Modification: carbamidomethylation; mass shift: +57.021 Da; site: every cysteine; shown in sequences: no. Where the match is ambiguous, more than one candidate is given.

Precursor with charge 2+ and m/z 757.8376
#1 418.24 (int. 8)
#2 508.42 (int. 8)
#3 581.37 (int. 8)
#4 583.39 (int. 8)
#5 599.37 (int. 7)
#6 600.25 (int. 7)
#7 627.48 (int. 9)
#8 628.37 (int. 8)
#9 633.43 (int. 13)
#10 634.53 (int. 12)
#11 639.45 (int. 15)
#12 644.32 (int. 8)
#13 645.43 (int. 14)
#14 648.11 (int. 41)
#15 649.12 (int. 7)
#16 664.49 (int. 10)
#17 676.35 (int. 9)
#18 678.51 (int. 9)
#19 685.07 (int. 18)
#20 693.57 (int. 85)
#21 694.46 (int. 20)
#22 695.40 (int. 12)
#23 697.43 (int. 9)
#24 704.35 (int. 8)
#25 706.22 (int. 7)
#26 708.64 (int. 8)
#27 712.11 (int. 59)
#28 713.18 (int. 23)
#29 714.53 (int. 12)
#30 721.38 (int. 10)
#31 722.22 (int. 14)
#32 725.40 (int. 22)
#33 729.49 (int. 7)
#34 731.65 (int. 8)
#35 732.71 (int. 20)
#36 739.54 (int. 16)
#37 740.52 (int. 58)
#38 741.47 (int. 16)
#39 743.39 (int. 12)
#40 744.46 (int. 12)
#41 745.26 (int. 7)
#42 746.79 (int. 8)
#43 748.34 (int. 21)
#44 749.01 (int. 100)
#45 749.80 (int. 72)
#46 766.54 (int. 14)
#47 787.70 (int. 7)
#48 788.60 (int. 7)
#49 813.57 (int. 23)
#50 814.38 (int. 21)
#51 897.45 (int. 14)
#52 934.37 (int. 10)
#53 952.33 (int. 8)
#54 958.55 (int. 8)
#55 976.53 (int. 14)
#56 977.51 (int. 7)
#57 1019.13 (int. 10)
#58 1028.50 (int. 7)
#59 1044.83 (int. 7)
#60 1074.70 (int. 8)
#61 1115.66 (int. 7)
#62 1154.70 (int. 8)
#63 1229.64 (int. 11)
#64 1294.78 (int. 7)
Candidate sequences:
1. ERNSMMANYGWR - near certain, 99%
Modifications: none
Calculated mass: 1513.6555 Da
Matched intensity: 26%
Backbone bonds with an ion: 9 of 11
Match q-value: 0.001
Source protein: Sema domain-containing protein (GIV87, Q5GAC9)
Cleavage: one end was not made by the enzyme
Order not fixed by the main ion series: A7-N8, W11-R12
Fragment annotation:
#1 418.24 (int. 8) y_3
#2 508.42 (int. 8) ?
#3 581.37 (int. 8) y_4
#4 583.39 (int. 8) ?
#5 599.37 (int. 7) ?
#6 600.25 (int. 7) b_5-H2O
#7 627.48 (int. 9) ?
#8 628.37 (int. 8) ?
#9 633.43 (int. 13) ?
#10 634.53 (int. 12) ?
#11 639.45 (int. 15) ?
#12 644.32 (int. 8) ?
#13 645.43 (int. 14) ?
#14 648.11 (int. 41) ?
#15 649.12 (int. 7) ?
#16 664.49 (int. 10) ?
#17 676.35 (int. 9) ?
#18 678.51 (int. 9) ?
#19 685.07 (int. 18) ?
#20 693.57 (int. 85) y_11^2
#21 694.46 (int. 20) ?
#22 695.40 (int. 12) ?
#23 697.43 (int. 9) ?
#24 704.35 (int. 8) ?
#25 706.22 (int. 7) ?
#26 708.64 (int. 8) ?
#27 712.11 (int. 59) ?
#28 713.18 (int. 23) ?
#29 714.53 (int. 12) ?
#30 721.38 (int. 10) ?
#31 722.22 (int. 14) ?
#32 725.40 (int. 22) ?
#33 729.49 (int. 7) ?
#34 731.65 (int. 8) ?
#35 732.71 (int. 20) ?
#36 739.54 (int. 16) ?
#37 740.52 (int. 58) ?
#38 741.47 (int. 16) ?
#39 743.39 (int. 12) ?
#40 744.46 (int. 12) ?
#41 745.26 (int. 7) ?
#42 746.79 (int. 8) ?
#43 748.34 (int. 21) ?
#44 749.01 (int. 100) p-H2O^2
#45 749.80 (int. 72) ?
#46 766.54 (int. 14) y_6
#47 787.70 (int. 7) ?
#48 788.60 (int. 7) ?
#49 813.57 (int. 23) ?
#50 814.38 (int. 21) ?
#51 897.45 (int. 14) y_7
#52 934.37 (int. 10) b_8
#53 952.33 (int. 8) ?
#54 958.55 (int. 8) ?
#55 976.53 (int. 14) ?
#56 977.51 (int. 7) ?
#57 1019.13 (int. 10) ?
#58 1028.50 (int. 7) y_8
#59 1044.83 (int. 7) ?
#60 1074.70 (int. 8) ?
#61 1115.66 (int. 7) y_9
#62 1154.70 (int. 8) b_10
#63 1229.64 (int. 11) y_10
#64 1294.78 (int. 7) ?

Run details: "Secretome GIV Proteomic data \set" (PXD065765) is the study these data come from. Source species: Grouper iridovirus. Grouper kidney cells infected with GIV (MOI 0.1, 24 h); supernatant filtered through 0.1 µm, concentrated on 3 kDa centrifugal filters, trypsin digested; label-free LC-MS/MS on LTQ Orbitrap Velos. Experimental condition: strain: grouper kidney (GK) cell line; material: culture supernatant (secretome); treatment: Grouper iridovirus infection; dose: MOI 0.1; time: 24 hours post infection; extract: 0.1 µm filtered, 3 kDa concentrated supernatant proteins. Protease used: trypsin. Tandem mass spectra were obtained on LTQ Orbitrap Velos by means of CID fragmentation. Low-resolution MS/MS; allow 0.5 m/z on fragment masses.